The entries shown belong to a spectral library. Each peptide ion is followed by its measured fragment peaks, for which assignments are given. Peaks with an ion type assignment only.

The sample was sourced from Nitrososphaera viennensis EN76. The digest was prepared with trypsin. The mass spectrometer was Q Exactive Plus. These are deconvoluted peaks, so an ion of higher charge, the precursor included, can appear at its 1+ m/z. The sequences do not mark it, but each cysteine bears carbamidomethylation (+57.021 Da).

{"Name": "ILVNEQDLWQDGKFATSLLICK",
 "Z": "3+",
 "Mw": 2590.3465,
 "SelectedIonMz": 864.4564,
 "mz_values": [186.1242, 199.1805, 214.1197, 227.1755, 307.1430, 326.2445, 343.1600, 420.2277, 533.3123, 879.4507, 905.5003, 1003.5014, 1052.5754, 1133.5585, 1480.7742, 1666.8610],
 "intensity_values": [4, 100, 4, 87, 49, 5, 4, 17, 9, 4, 6, 4, 7, 4, 5, 4],
 "assignment": ["GK internal", "a2+", "VN internal", "b2+", "y2+", "b3+", "VNE internal", "y3+", "y4+", "b15++", "y8+", "y17-NH3++", "y9+", "y19++", "y13+", "y14+"]}
ID confidence: confident, 99%

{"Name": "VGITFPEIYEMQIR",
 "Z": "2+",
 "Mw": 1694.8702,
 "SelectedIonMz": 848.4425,
 "mz_values": [120.0808, 129.1024, 136.0757, 157.0971, 175.1186, 197.1283, 199.1075, 215.1390, 221.1285, 227.1025, 231.1128, 249.1230, 254.1497, 270.1810, 272.1600, 340.1866, 353.2176, 371.2264, 416.2570, 419.2295, 490.3027, 500.2870, 518.2979, 547.3026, 676.3419, 839.4072, 952.4922, 1081.5350, 1161.5681, 1178.5874, 1325.6580, 1426.7012],
 "intensity_values": [4, 2, 1, 2, 3, 1, 2, 3, 4, 5, 1, 3, 7, 4, 5, 3, 8, 10, 2, 2, 4, 3, 2, 5, 3, 11, 9, 6, 1, 100, 17, 11],
 "assignment": ["immonium F", "a2+", "immonium Y", "b2+", "y1+", "IT-H2O internal", "PE-CO internal", "IT internal", "TF-CO internal", "PE internal", "TF-H2O internal", "TF internal", "GIT-H2O internal", "b3+", "GIT internal", "PEI internal", "b4-H2O+", "b4+", "y3+", "GITF internal", "a5+", "b5-H2O+", "b5+", "y4+", "y5+", "y6+", "y7+", "y8+", "y9-NH3+", "y9+", "y10+", "y11+"]}
ID confidence: confident, 99%